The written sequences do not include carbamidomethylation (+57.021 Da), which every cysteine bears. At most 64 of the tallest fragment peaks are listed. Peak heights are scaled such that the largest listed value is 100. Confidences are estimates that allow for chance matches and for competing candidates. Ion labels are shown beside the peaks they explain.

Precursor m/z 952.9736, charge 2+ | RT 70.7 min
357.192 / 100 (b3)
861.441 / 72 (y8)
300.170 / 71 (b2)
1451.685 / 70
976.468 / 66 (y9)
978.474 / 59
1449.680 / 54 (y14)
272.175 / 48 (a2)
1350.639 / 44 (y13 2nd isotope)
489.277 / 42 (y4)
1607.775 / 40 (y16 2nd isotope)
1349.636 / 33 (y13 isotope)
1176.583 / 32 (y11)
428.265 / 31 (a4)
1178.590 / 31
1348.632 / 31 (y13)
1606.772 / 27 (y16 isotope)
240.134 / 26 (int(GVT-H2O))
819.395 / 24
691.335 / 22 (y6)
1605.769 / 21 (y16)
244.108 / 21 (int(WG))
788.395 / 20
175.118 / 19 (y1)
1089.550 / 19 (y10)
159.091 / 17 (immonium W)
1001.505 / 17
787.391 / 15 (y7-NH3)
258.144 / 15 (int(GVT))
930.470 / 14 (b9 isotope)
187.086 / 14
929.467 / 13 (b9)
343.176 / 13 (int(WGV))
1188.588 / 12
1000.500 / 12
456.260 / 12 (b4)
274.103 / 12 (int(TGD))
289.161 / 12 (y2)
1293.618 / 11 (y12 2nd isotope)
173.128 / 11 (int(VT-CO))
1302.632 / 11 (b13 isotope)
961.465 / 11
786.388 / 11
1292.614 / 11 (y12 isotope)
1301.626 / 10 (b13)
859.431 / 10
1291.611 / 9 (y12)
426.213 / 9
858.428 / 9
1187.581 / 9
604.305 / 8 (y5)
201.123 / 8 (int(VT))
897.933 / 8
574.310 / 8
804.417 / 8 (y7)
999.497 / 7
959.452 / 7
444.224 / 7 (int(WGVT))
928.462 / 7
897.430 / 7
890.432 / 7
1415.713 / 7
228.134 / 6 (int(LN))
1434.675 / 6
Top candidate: IWGVTGDSLN[Deamidated]GLSDSLNR, 99%
Theoretical neutral mass: 1903.9276 Da | Share of listed intensity explained: 73% | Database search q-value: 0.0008 | From protein: Pyruvate dehydrogenase [ubiquinone] (poxB, P07003) | Order not shown by the fragments: I1-W2, S15-L16

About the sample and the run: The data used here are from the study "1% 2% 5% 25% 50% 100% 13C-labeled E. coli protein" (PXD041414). Organism of origin: Escherichia coli. Experimental condition: material: cells; medium: M9 minimal medium with glucose; extract: TCA-acetone protein extract, FASP tryptic digest; treatment: 13C-glucose labelling; dose: 5% 13C atom abundance. Protease for the digest: trypsin. Recorded with HCD fragmentation (instrument: Orbitrap Fusion).